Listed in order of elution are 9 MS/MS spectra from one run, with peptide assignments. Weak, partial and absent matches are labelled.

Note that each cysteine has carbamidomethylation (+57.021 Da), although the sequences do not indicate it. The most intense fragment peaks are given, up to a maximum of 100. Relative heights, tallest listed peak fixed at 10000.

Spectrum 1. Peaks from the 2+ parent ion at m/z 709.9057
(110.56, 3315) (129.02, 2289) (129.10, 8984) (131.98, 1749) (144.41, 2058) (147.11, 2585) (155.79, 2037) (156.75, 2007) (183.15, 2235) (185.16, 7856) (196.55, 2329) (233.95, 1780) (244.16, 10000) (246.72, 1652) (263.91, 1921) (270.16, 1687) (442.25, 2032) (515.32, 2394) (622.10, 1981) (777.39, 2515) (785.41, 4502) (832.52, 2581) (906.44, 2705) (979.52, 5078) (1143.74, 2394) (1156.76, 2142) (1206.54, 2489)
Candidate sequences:
* KVDSILEGHPVPK (probable, 90%)
Labelled peaks: 244.16 [y2]; 129.10 [y1-18]; 979.52 [b9]; 147.11 [y1]

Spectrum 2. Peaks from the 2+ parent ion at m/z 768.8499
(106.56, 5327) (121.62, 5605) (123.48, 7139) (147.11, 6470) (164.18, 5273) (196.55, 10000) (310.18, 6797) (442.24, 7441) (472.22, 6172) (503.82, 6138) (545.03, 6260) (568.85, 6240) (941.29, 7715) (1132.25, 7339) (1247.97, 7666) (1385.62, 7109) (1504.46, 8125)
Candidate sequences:
* TNQQMHDMVAAYK (probable, 90%)
Labelled peaks: 310.18 [y2]; 147.11 [y1]; 472.22 [b4]

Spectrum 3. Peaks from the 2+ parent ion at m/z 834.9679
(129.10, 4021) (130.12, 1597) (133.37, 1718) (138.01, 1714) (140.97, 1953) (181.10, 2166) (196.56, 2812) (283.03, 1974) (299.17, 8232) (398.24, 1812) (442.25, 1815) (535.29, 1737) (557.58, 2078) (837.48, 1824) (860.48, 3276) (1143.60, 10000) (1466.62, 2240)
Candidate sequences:
* IANVKPADLGVDLTSR (probable, 90%)
Labelled peaks: 1143.60 [y11]; 299.17 [b3]; 860.48 [y8]; 398.24 [b4]

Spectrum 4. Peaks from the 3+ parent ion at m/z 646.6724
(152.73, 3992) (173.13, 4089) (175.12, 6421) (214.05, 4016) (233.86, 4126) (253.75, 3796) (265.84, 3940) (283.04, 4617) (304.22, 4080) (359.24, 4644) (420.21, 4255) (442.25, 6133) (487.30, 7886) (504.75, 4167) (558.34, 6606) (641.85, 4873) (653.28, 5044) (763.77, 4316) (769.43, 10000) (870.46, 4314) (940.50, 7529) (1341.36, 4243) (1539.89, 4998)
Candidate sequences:
* IGSLQEQLENGPNAQLAR (probable, 90%)
Labelled peaks: 769.43 [y7]; 487.30 [y4]; 940.50 [y9]; 558.34 [y5]; 175.12 [y1]; 359.24 [y3]

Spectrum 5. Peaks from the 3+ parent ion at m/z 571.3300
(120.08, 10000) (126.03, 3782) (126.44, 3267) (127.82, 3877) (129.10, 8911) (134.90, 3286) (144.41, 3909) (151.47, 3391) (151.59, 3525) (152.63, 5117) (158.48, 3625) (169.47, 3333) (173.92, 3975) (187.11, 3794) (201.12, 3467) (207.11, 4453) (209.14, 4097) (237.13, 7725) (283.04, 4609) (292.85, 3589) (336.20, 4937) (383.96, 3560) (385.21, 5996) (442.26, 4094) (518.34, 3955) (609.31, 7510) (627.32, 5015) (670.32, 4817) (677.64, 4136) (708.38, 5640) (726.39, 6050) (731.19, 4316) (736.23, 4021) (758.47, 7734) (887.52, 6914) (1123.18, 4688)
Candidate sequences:
* HVVFGSVVEGLDVVKK (probable, 90%)
Labelled peaks: 120.08 [F immonium]; 129.10 [y1-18]; 758.47 [y7]; 237.13 [b2]; 609.31 [b6-18]; 887.52 [y8]; 726.39 [b7]; 385.21 [internal VVEG]; 708.38 [b7-18]; 627.32 [b6]; 336.20 [b3]; 209.14 [a2]; 442.26 [internal DVVK]

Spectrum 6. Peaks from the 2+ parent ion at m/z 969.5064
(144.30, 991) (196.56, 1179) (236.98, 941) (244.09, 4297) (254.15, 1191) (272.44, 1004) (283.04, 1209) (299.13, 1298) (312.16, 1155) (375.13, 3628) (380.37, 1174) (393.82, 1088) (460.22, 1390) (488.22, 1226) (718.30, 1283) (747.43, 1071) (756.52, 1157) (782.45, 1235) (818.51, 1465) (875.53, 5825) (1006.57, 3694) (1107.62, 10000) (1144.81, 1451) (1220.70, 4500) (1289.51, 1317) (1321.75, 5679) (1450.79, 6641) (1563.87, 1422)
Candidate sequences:
* GGEMIETLTMGSTTLIRK (secure, 99%)
Labelled peaks: 1107.62 [y10]; 1450.79 [y13]; 875.53 [y8]; 1321.75 [y12]; 1220.70 [y11]; 244.09 [b3]; 1006.57 [y9]; 375.13 [b4]; 818.51 [y7]; 1563.87 [y14]; 460.22 [a5]; 718.30 [b7]; 488.22 [b5]

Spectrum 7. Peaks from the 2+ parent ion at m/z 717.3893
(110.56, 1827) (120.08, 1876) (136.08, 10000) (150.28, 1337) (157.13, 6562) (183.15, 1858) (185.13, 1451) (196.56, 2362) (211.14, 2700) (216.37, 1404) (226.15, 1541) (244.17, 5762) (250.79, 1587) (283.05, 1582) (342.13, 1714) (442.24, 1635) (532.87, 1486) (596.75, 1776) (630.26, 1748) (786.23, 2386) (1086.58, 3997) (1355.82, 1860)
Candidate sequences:
* ALYPIIM(ox)GSEVPK (probable, 90%)
Labelled peaks: 136.08 [Y immonium]; 157.13 [a2]; 244.17 [y2]; 1086.58 [y10]; 211.14 [internal PI]; 183.15 [internal PI-28]; 226.15 [y2-18]; 185.13 [b2]

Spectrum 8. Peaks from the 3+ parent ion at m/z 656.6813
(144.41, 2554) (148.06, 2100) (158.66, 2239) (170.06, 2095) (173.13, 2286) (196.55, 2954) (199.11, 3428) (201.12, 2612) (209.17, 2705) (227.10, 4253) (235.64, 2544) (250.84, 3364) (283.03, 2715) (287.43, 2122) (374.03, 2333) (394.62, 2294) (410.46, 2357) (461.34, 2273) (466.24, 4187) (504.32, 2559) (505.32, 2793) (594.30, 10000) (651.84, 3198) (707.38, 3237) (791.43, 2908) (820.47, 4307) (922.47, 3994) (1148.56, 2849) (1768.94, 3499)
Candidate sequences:
* HTQVQILPEMGETPLFK (probable, 90%)
Labelled peaks: 594.30 [b5]; 820.47 [b7]; 466.24 [b4]; 922.47 [y8]; 707.38 [b6]; 791.43 [y7]; 1148.56 [y10]; 504.32 [y4]

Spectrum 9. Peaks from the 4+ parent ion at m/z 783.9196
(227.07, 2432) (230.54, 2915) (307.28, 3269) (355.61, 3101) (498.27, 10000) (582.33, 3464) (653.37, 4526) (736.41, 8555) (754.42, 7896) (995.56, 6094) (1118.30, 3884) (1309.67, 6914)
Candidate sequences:
* RTGPAVATLAGVSEAESLIADNEVAVIGFFK (uncertain, 60%)
Labelled peaks: 498.27 [y4]; 736.41 [b8-18]; 754.42 [b8]; 1309.67 [y12]; 995.56 [b11]; 653.37 [b7]; 582.33 [b6]

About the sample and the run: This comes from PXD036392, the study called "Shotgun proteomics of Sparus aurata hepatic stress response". The sample is from Sparus aurata. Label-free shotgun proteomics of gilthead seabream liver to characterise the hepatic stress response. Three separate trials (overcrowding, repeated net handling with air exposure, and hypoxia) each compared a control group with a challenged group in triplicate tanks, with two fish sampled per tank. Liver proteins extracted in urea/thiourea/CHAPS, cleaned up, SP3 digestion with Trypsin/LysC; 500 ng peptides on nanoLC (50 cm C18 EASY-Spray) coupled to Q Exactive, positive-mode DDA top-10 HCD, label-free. Recorded for this sample: material: liver; trial: overcrowding; time: 54 days. The peptides come from proteins digested with trypsin. MS/MS acquired on Q Exactive.